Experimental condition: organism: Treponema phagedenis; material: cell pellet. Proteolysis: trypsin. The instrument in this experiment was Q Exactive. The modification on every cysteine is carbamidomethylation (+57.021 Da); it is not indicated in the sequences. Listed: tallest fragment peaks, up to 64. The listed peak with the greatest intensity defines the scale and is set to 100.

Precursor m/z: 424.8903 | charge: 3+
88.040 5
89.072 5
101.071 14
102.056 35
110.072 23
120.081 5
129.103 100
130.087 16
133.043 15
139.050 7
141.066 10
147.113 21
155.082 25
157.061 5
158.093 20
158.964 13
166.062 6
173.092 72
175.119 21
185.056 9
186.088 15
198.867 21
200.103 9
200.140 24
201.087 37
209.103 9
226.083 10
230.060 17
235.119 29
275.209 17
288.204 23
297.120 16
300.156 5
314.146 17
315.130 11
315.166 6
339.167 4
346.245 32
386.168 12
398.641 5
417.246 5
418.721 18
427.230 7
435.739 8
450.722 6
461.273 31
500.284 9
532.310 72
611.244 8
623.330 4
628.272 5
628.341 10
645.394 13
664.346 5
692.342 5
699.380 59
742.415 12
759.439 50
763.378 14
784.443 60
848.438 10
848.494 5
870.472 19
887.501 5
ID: AENAQNLADAKK
Conf.: firm, 99%
Also possible: none in contention
PTMs: none; Chemical formula: C52H89N17O20; Calculated monoisotopic mass: 1271.6470 Da; Precursor mass error: +1.6 ppm; Share of listed intensity explained: 54%; Backbone bonds with an ion: 10 of 11; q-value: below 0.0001; Precursor neutral mass: 1271.649 Da
Peak assignments:
- y1, 147.113
- y2, 275.209
- y3, 346.245
- y4, 461.273
- y5, 532.310
- y6, 645.394
- y7, 759.439
- y8, 887.501
- b2, 201.087
- b3, 315.130
- b4, 386.168
- b6, 628.272
- y1-H2O, 129.103
- y1-NH3, 130.087
- y7-NH3, 742.415
- y8-NH3, 870.472
- y8-NH3(2+), 435.739
- b3-H2O, 297.120
- b6-NH3, 611.244
- a2, 173.092
- int(LAD), 300.156
- int(NAQ), 314.146
- int(DAK), 315.166
- int(AQNL), 427.230
- Imm-D, 88.040
- Imm-Q, 101.071
- Imm-E, 102.056